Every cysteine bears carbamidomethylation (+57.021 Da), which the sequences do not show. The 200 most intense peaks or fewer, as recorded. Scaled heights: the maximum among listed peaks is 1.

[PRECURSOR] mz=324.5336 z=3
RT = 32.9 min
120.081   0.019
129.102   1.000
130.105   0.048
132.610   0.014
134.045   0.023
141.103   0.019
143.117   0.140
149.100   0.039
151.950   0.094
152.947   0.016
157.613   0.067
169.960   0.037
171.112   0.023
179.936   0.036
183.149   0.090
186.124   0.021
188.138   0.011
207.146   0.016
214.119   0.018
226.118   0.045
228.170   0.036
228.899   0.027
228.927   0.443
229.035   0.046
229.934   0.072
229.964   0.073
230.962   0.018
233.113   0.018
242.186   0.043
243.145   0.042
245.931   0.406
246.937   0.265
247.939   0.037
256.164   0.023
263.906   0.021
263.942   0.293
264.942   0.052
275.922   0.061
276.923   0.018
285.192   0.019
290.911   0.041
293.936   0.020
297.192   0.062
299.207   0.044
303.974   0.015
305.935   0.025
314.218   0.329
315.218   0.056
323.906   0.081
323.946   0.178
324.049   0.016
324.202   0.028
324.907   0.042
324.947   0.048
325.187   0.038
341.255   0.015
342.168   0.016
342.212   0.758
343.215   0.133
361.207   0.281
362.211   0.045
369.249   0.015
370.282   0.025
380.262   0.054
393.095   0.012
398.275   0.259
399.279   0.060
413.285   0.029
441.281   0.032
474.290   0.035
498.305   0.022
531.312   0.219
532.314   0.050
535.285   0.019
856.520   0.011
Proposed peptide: KGGVVGIKVD (firm)
Error: -2.2 ppm
Share of listed intensity explained: 38%
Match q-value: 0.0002
From protein: Fructose-bisphosphate aldolase A (ALDOA, P04075)
Location: 101-110
Organism: Homo sapiens
Precursor neutral mass: 970.579 Da
Residues the ladder does not order: K1-G2
Assignments: b4 (342.212), a4 (314.218), y3 (361.207), int. VGIK (398.275), y5 (531.312), b4+i (343.215), b7-H2O(2+) (297.192), int. VGIK+i (399.279), a4+i (315.218), y5+i (532.314), y3+i (362.211), b3-NH3 (226.118), int. GIK (299.207), b3 (243.145), y4 (474.290), b5 (441.281), a5 (413.285), y1 (134.045), int. GVV (256.164), b6 (498.305), b2 (186.124), y2 (233.113), int. GGV (214.119), int. IKV (341.255), int. VVGI (369.249)

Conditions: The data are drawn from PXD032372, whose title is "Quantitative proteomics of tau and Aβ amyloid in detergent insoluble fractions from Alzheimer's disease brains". Source organism: Homo sapiens. The sample: material: frontal cortex; clinical group: Alzheimer's disease. For digestion, Lys-N was used. Instrument: Orbitrap Eclipse; fragmentation: HCD.